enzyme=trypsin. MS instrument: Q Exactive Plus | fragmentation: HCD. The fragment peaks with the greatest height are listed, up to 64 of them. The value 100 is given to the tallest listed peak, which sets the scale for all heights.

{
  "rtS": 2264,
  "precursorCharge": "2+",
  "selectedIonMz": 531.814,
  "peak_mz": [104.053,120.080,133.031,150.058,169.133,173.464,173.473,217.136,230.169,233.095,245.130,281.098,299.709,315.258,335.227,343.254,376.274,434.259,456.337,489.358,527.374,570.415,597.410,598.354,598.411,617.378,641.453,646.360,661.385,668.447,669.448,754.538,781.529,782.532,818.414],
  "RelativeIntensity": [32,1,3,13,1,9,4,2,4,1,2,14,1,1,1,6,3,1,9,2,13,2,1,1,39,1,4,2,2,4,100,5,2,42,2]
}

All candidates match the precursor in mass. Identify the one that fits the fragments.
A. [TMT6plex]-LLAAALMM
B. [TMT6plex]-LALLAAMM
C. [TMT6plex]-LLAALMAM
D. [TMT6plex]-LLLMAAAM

A
Matched b and y ions by option: 8 for A, 5 for B, 5 for C and 3 for D.

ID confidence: 0.99
Interpreted peaks:
b(5)	669.448
b(6)	782.532
b(4)	598.411
imm. M	104.053
y(2)	281.098
b(3)	527.374
y(1)	150.058
b(2)	456.337
b(1)	343.254
a(6)	754.538
a(5)	641.453
cleaved tag	230.169
int LM	245.130
int LM-CO	217.136
a(4)	570.415
a(1)	315.258